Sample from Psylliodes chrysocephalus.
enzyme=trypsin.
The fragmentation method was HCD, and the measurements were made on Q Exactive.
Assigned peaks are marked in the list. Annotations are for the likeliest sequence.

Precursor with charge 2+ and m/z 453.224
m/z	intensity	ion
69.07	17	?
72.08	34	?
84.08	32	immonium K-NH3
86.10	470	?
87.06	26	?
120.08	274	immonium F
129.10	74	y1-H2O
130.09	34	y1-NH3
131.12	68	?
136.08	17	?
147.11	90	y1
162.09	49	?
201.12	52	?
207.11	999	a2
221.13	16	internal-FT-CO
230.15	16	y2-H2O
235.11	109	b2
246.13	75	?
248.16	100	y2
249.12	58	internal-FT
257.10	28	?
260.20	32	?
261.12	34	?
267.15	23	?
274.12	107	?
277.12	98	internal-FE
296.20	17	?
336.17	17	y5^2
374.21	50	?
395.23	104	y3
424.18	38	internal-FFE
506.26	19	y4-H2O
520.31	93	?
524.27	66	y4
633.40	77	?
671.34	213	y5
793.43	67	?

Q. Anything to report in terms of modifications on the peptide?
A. No, none to report.

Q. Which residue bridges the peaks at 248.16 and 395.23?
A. The observed gap, 147.07, agrees with the residue mass of phenylalanine (F), 147.07.

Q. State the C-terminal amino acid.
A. Lysine (K)

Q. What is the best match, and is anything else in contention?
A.
1) SFFEFTK (99%)

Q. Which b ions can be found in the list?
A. b2.